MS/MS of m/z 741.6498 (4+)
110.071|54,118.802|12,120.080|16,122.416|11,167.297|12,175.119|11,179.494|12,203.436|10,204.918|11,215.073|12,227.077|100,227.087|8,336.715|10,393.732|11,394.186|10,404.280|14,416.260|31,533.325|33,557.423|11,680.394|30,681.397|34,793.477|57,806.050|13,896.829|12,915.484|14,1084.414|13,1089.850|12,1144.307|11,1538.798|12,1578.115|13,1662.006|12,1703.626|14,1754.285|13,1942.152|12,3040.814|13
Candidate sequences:
  (tmtpro)-VEFLPVNWHSPLHSTGVDIDLQR (probable)
Theoretical neutral mass: 2962.5626 Da
Error: +2.5 ppm
Explained intensity: 38%
Bonds covered: 7 of 22
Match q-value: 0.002
Residues the ladder does not order: P5-T15, G16-D20, L21-Q22
Peak labels:
110.071,imm(H)
120.080,imm(F)
175.119,y1
404.280,b1
416.260,y3
533.325,b2
680.394,b3
793.477,b4
915.484,y8

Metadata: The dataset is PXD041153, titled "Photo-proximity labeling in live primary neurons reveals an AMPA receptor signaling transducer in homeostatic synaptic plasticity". Biological source: Rattus norvegicus. Photo-proximity labeling with antibody-conjugated flavin photocatalysts was used in live primary rat neurons to biotinylate and recover proteins near the GluA1 subunit of AMPA receptors. Enriched proteins were quantified by TMT multiplexed proteomics to find interactors, leading to a calcium sensor involved in homeostatic plasticity. The sample: material: primary neurons. Digested with trypsin. Mass spectrometer used: Orbitrap Exploris 480. Peaks come from MaxQuant's processed lists, in which most multiply charged fragments are given as 1+.